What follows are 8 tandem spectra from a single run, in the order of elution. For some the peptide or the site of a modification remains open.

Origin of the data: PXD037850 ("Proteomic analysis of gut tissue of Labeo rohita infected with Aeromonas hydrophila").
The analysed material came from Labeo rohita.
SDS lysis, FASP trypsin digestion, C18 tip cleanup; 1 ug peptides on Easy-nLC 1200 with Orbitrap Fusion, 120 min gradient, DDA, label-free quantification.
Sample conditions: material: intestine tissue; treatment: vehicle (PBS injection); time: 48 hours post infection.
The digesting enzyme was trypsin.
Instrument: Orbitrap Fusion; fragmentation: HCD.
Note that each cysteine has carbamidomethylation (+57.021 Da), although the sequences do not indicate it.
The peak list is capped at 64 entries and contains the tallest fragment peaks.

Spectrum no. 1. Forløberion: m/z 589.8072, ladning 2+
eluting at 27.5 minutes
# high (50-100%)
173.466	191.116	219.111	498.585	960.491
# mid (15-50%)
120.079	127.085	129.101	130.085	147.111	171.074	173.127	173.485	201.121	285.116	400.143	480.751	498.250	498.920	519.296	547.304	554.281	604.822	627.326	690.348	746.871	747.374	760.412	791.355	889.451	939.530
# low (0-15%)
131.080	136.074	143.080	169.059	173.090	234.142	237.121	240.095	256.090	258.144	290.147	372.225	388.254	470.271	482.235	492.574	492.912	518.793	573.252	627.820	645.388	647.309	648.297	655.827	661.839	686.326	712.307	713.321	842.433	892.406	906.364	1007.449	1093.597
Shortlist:
* AFAEDKEIQK (very strong, 99%)
Mass error: +1.6 ppm
Share of listed intensity explained: 37%
Explained peaks:
imm F 120.079
y1-H2O 129.101
y1-NH3 130.085
y1 147.111
a2 191.116
b2 219.111
y2-NH3 258.144
b3 290.147
y3 388.254
y8²⁺ 480.751
y9²⁺ 554.281
y5 645.388
y6 760.412
b7 791.355
y7 889.451
y8 960.491

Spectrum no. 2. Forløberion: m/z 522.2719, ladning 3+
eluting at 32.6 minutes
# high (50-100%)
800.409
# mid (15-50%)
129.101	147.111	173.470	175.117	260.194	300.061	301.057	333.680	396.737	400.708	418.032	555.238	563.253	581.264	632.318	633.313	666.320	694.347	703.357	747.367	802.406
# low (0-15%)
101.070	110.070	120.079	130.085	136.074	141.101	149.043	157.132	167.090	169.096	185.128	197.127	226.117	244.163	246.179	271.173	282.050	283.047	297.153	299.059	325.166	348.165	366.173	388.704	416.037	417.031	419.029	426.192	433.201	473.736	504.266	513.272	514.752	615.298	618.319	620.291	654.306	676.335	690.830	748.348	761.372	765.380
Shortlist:
* EVHSQLAPAQEEVK (very strong, 99%)
Mass error: +2.9 ppm
Share of listed intensity explained: 52%
Explained peaks:
imm Q 101.070
imm H 110.070
y1-H2O 129.101
y1-NH3 130.085
internal AP-CO 141.101
y1 147.111
internal LA-CO 157.132
internal AP 169.096
internal LA 185.128
y2 246.179
internal PAQ 297.153
b3-H2O 348.165
b3 366.173
y7²⁺ 400.708
internal PAQE 426.192
y4 504.266
internal PAQEE 555.238
b5-H2O 563.253
b5 581.264
y5-NH3 615.298
y5 632.318
internal PAQEEV 654.306
b6-H2O 676.335
b6 694.347
y6 703.357
b7-H2O 747.367
b7 765.380
y7 800.409

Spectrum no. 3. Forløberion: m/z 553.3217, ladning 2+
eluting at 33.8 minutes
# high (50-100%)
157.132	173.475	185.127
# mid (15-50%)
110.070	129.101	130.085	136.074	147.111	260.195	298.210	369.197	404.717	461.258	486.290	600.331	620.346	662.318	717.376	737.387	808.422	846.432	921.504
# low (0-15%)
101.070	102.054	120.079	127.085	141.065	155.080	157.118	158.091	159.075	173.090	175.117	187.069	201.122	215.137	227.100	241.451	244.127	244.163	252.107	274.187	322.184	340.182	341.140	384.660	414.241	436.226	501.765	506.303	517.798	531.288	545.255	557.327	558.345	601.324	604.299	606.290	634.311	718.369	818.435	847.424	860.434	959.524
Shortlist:
* AILAHNPEIK (very strong, 99%)
Mass error: -0.3 ppm
Share of listed intensity explained: 69%
Explained peaks:
imm E 102.054
imm H 110.070
y1-H2O 129.101
y1-NH3 130.085
y1 147.111
a2 157.132
b2 185.127
internal PE 227.100
internal HN 252.107
y2 260.195
b3 298.210
internal LAH 322.184
internal PEI 340.182
internal NPE 341.140
y6²⁺ 369.197
y7²⁺ 404.717
internal LAHN 436.226
y8²⁺ 461.258
y4 486.290
b5 506.303
y9²⁺ 517.798
y5 600.331
b6 620.346
y6 737.387
y7 808.422
b8 846.432
y8 921.504
b9 959.524

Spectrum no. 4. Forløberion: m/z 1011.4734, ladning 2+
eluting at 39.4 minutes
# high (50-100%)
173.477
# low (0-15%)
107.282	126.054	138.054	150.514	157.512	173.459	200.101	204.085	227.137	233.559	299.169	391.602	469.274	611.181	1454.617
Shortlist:
* AQVAVVEGDDEKSSEEAMK (weak, 60%)
Explained peaks:
b2 200.101
b3 299.169
b5 469.274
y13 1454.617

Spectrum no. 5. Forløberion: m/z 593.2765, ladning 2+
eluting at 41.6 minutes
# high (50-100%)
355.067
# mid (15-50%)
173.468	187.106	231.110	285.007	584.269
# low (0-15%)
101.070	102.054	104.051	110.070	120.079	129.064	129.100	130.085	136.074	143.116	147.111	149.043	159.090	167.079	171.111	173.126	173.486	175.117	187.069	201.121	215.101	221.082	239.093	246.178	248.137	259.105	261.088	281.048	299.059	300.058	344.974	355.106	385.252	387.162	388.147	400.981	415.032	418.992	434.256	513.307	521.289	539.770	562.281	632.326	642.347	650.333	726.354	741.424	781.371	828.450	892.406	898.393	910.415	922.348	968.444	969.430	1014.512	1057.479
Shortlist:
* QFEMESSTVK (very strong, 99%)
Mass error: +0.1 ppm
Share of listed intensity explained: 32%
Explained peaks:
a1 101.070
imm E 102.054
imm M 104.051
imm F 120.079
y1-H2O 129.100
y1-NH3 130.085
y1 147.111
y2 246.178
a2 248.137
b2-NH3 259.105
b3-H2O 387.162
b3-NH3 388.147
y4 434.256
y5 521.289
parent-H2O²⁺ 584.269
y6-H2O 632.326
y6 650.333
y7 781.371
y8-H2O 892.406
y8 910.415
b8-H2O 922.348
y9 1057.479

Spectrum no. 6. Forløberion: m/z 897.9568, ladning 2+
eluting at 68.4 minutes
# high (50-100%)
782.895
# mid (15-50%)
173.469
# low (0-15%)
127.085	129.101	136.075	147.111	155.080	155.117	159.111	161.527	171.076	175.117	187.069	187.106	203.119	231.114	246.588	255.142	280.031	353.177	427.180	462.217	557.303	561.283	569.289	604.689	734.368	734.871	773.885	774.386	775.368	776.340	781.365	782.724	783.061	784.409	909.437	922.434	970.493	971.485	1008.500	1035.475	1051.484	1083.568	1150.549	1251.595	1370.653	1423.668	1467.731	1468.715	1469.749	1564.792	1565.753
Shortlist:
* VMPPGTELADNLPTSPR (strong, 90%)
Mass error: +0.5 ppm
Share of listed intensity explained: 60%
Explained peaks:
internal PG-CO 127.085
internal PG 155.080
y1 175.117
internal AD 187.069
a2 203.119
b2 231.114
y2-NH3 255.142
internal PPGT 353.177
y5 557.303
internal PGTELA 569.289
y14²⁺ 734.368
y14²⁺ 13C 734.871
y15-H2O²⁺ 773.885
y15-NH3²⁺ 774.386
y15²⁺ 782.895
y9 970.493
y10 1083.568
y14 1467.731
y15 1564.792
Likely co-fragmented peptide: SVGDGETVEFDVVEGEK, 2+, precursor 898.42. Ions: y1 147.111, b2 187.106, y4 462.217, y5 561.283, y9 1051.484, y10 1150.549, y11 1251.595

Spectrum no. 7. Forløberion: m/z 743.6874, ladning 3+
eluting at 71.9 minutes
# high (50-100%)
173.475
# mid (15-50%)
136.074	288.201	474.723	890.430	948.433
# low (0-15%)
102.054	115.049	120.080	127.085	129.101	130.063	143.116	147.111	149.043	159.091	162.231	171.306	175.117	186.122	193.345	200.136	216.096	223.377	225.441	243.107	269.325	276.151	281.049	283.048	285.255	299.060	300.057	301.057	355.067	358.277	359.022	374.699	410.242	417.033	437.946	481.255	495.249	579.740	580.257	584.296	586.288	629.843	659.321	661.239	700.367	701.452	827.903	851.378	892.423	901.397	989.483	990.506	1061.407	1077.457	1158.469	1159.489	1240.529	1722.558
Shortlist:
* VEVHDPVNVYEPGEDFDLR (strong, 90%)
Mass error: +0.8 ppm
Share of listed intensity explained: 36%
Explained peaks:
imm E 102.054
imm F 120.080
imm Y 136.074
y1 175.117
y2 288.201
y8²⁺ 474.723
b9²⁺ 495.249
b5 580.257
b6-H2O 659.321
internal PGEDFD 661.239
y7 851.378
b8 890.430
y8 948.433
b9 989.483
y9 1077.457
y10 1240.529

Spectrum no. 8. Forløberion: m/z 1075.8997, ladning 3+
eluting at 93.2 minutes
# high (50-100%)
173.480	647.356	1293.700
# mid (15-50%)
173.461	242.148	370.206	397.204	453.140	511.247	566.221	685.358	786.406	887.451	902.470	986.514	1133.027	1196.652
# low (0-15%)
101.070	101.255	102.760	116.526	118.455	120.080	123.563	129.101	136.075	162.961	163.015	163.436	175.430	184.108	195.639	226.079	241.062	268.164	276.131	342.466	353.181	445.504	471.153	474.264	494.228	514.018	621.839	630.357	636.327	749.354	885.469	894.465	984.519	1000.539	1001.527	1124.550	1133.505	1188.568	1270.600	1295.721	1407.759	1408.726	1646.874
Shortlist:
* LQQIFGEAISTAYPGLENPPLTVTPNQQAK (strong, 90%)
Mass error: +1.7 ppm
Share of listed intensity explained: 56%
Explained peaks:
imm Q 101.070
imm F 120.080
y1-H2O 129.101
imm Y 136.075
b2 242.148
internal PGL 268.164
b3-NH3 353.181
b3 370.206
internal PGLE 397.204
y4 474.264
internal PGLEN 511.247
b5 630.357
y12²⁺ 647.356
y6 685.358
y7 786.406
y8 885.469
b8 887.451
y17²⁺ 902.470
y9 986.514
b9 1000.539
y11 1196.652
y12 1293.700
y13 1407.759